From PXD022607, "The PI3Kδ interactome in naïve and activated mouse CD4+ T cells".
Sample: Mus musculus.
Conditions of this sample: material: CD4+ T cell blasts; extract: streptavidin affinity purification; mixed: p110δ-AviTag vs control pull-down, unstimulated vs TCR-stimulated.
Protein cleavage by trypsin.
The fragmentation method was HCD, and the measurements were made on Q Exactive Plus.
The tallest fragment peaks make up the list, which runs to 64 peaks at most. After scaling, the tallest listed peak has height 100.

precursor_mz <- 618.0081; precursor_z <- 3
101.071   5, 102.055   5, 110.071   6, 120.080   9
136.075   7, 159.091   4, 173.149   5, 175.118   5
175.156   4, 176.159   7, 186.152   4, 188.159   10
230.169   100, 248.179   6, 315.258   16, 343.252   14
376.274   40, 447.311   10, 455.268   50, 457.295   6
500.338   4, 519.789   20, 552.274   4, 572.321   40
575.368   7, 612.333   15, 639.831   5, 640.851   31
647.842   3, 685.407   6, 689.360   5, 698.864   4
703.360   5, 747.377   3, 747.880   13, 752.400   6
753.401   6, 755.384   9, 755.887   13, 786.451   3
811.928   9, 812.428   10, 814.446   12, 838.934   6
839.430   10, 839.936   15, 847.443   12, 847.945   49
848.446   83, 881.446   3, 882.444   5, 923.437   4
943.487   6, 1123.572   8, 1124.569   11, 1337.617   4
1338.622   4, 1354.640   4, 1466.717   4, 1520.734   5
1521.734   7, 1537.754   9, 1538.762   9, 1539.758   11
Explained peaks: no assignments
Putative peptide: none found
Precursor neutral mass: 1851.002 Da